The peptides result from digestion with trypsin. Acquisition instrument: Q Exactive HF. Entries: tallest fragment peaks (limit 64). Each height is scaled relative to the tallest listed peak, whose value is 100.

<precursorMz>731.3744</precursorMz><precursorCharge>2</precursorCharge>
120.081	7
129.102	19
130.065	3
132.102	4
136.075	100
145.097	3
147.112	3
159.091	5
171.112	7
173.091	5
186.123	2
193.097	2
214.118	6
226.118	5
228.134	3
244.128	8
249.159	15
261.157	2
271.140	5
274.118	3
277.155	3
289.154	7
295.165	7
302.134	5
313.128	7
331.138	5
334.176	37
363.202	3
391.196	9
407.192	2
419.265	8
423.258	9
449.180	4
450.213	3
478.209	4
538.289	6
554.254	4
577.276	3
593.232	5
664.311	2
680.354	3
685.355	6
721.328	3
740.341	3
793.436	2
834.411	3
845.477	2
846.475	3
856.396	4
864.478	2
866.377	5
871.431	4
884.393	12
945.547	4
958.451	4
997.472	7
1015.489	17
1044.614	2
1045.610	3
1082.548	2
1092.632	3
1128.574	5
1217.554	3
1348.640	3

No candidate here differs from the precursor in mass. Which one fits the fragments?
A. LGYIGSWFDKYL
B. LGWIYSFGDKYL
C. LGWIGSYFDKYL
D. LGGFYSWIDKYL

A, which is LGYIGSWFDKYL. Matched ions (b and y): 12 for A, 6 for B, 7 for C and 7 for D.

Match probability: 99%
Peaks accounted for: 132.102: y1, 295.165: y2, 423.258: y3, 538.289: y4, 685.355: y5, 871.431: y6, 958.451: y7, 1015.489: y8, 1128.574: y9, 1348.640: y11, 171.112: b2, 334.176: b3, 277.155: y2-H2O, 997.472: y8-H2O, 244.128: int. DK, 274.118: int. SW, 313.128: int. GSW-H2O, 331.138: int. GSW, 391.196: int. FDK, 407.192: int. DKY, 449.180: int. WFD, 478.209: int. GSWF, 577.276: int. WFDK, 120.081: F immonium, 136.075: Y immonium, 159.091: W immonium